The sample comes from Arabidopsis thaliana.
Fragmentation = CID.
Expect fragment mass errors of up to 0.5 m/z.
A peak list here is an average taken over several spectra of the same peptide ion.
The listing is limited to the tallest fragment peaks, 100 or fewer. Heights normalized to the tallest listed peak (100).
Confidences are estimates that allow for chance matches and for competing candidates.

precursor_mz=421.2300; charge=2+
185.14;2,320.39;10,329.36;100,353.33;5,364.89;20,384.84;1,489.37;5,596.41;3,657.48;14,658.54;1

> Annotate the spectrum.
185.14 -> b2; 320.39 -> y7-H2O(2+); 329.36 -> y7(2+); 353.33 -> b4; 364.89 -> y8(2+); 489.37 -> y5; 596.41 -> b7; 657.48 -> y7; 658.54 -> y7+i

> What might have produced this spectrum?
[Acetyl]-AAPAAATAR
Probability correct: 0.99

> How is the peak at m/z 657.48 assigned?
Ion: y7. m/z: 657.48. Corresponds to the last 7 residues (PAAATAR), charge 1+.